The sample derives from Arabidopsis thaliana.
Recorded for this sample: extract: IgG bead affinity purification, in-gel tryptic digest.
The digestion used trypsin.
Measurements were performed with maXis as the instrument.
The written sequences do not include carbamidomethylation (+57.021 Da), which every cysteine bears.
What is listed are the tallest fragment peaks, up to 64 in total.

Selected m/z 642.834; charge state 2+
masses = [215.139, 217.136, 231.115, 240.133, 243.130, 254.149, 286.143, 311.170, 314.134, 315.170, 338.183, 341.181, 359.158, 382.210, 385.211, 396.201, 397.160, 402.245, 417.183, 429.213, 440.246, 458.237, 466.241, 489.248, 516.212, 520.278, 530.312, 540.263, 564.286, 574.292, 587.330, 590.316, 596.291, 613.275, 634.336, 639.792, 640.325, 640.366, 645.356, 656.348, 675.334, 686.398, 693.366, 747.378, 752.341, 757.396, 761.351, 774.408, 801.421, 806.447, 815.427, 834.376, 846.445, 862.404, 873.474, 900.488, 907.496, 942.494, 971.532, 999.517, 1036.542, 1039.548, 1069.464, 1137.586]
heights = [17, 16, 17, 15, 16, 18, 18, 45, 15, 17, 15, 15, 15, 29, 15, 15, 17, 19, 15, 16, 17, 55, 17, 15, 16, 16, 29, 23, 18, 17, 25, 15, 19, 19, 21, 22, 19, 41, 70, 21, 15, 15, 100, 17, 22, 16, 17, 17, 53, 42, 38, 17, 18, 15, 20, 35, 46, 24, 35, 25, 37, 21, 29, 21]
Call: FTETLYQNLR (near certain, 99%)
Formula: C58H89N15O18; Calculated mass: 1283.6510 Da; Cleavages seen: 6 of 9; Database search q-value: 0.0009; Observed mass: 1283.653 Da; Peptide ends: one end was not made by the enzyme; Order not shown by the fragments: Y6-Q7, N8-R10
What each peak is: [(231.115, "b(2)-18"), (402.245, "y(3)"), (574.292, "b(5)-18"), (693.366, "y(5)"), (806.447, "y(6)"), (907.496, "y(7)"), (1036.542, "y(8)"), (1137.586, "y(9)")]